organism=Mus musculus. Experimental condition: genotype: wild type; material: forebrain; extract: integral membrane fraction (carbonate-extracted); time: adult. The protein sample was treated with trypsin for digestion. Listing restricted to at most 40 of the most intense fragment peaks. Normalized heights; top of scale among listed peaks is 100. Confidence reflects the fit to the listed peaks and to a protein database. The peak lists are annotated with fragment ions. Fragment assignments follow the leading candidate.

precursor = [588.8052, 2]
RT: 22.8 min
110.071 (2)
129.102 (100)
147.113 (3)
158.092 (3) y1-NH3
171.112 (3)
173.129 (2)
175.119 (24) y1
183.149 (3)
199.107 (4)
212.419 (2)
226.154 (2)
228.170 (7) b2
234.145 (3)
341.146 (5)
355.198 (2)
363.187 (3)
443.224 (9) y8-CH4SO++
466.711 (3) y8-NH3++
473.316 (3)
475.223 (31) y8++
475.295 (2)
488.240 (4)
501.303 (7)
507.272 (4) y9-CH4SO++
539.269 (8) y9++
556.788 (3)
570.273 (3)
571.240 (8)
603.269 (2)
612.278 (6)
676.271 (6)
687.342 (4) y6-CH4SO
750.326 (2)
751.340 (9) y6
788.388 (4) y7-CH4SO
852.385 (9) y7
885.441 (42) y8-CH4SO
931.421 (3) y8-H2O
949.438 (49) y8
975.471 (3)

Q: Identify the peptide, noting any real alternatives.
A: VKPTNSM[Oxidation]IDR
Assignment confidence: 99%

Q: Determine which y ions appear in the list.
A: y1, y6, y7, y8 and y9.

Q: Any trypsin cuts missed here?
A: None present.

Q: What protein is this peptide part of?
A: Neural cell adhesion molecule L1 (L1cam, P11627), residues 228 to 237 (shared; other genes: 1).

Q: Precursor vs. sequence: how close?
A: Taking 588.8057 as the calculated m/z, the error equals -0.9 ppm.